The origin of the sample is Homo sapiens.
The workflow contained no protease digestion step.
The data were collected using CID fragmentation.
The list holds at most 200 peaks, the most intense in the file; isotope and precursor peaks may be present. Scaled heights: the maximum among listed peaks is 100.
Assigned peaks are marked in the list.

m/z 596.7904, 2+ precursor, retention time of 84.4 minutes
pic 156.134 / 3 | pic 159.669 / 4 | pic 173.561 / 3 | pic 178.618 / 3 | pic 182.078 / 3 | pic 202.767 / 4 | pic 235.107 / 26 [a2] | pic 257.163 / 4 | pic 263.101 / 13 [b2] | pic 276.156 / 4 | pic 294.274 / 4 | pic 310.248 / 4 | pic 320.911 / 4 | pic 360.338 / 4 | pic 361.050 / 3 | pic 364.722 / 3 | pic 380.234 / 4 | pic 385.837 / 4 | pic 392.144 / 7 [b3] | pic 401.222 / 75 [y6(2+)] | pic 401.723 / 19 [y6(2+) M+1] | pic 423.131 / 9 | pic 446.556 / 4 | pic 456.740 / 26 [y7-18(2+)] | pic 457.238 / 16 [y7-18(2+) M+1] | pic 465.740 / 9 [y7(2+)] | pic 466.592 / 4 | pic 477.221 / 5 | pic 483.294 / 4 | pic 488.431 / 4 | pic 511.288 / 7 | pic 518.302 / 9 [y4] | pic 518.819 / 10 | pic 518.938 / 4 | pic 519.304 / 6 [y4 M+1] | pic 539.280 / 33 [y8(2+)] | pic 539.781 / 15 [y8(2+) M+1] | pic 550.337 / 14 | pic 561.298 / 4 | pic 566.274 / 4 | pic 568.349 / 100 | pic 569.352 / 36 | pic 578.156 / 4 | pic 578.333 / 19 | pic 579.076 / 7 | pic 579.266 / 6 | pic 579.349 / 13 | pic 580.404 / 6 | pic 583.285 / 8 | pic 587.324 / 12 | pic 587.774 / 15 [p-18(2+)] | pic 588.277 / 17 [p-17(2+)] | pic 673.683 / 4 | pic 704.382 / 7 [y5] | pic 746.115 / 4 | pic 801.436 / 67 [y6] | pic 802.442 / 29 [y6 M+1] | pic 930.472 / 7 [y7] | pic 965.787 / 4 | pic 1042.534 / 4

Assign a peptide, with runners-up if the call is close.
DFEPWTNKR
Confidence: very high